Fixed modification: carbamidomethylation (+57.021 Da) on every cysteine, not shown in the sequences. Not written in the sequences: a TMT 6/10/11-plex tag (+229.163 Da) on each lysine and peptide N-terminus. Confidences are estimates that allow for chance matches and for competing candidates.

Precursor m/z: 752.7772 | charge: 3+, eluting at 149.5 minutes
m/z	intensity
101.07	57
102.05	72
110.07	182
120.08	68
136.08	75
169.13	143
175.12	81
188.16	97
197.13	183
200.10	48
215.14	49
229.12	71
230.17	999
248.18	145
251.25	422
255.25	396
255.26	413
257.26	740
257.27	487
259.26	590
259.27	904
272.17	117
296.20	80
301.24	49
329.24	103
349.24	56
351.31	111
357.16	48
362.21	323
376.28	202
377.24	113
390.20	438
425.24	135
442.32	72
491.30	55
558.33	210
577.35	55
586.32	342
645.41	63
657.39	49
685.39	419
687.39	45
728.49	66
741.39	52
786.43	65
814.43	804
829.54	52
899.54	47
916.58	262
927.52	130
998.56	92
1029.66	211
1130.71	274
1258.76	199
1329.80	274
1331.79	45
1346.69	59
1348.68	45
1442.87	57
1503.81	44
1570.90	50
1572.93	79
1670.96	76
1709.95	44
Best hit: CPVVEIAQTLSTVKPR, confident
Elemental formula: C94[13C]8H176N24[15N]2O28S; Calculated monoisotopic mass: 2255.3077 Da; Share of listed intensity explained: 48%
Fragment assignments: 101.07 is Imm-Q; 102.05 is Imm-E; 175.12 is y1; 230.17 is intact tag; 272.17 is y2; 296.20 is int PVV; 362.21 is a1; 390.20 is b1; 425.24 is int PVVE; 558.33 is a3; 586.32 is b3; 645.41 is int STVK; 657.39 is a4; 685.39 is b4; 728.49 is y4; 786.43 is a5; 814.43 is b5; 829.54 is y5; 899.54 is y6-NH3; 916.58 is y6; 927.52 is b6; 998.56 is b7; 1029.66 is y7; 1130.71 is y8; 1258.76 is y9; 1329.80 is y10

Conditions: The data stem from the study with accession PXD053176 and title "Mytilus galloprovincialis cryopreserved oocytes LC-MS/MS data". Sampled organism(s): Mytilus galloprovincialis. Conditions of this sample: material: oocytes; multiplexed conditions: seawater control, DMSO 1.5 M, ethylene glycol 1.5 M, each cryoprotectant with flash freezing or monitored slow freezing; fraction: 8. Protease for the digest: trypsin. Measurements were performed with LTQ Orbitrap Elite as the instrument.